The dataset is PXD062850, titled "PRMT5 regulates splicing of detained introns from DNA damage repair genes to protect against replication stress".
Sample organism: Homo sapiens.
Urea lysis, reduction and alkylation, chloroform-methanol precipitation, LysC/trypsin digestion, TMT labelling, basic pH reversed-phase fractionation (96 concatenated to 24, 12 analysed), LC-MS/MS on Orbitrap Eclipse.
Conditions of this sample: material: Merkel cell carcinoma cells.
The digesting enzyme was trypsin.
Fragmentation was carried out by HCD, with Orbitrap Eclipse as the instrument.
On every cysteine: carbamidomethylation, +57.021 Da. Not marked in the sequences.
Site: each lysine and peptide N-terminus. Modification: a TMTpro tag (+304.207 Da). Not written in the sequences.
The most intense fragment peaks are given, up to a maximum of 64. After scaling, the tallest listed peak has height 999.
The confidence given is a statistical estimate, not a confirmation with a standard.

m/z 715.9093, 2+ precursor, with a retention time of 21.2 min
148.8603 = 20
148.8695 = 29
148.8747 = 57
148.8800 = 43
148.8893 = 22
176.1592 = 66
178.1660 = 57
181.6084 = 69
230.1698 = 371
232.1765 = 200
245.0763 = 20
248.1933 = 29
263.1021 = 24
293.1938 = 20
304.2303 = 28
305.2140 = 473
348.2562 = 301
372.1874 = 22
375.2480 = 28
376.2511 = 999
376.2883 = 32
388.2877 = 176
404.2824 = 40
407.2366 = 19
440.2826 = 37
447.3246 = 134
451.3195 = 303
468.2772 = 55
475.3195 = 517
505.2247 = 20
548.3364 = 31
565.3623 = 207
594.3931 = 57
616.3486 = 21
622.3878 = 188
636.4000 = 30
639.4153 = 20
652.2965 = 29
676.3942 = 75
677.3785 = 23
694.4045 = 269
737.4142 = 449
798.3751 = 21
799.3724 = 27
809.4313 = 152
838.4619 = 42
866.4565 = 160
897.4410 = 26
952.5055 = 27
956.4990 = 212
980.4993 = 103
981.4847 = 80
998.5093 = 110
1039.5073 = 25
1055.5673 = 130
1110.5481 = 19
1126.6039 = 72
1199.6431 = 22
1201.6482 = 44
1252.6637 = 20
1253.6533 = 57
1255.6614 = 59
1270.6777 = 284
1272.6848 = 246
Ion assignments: y1 451.32 | y2 565.36 | y3 694.40 | y4 809.43 | y5 956.50 | y6 1055.57 | b1 376.25 | b2 475.32 | b3 622.39 | b4 737.41 | b5 866.46 | b6 980.50 | y2-NH3 548.34 | y3-H2O 676.39 | y3-NH3 677.38 | a1 348.26 | a2 447.32 | a3 594.39 | a5 838.46 | a6 952.51 | internal DE 245.08 | internal FD 263.10 | tag ion 305.21
Best hit: AVFDENK - 99%
PTMs: only the fixed ones
Monoisotopic mass: 1429.8062 Da
Matched intensity: 65%
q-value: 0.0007
Precursor neutral mass: 1429.804 Da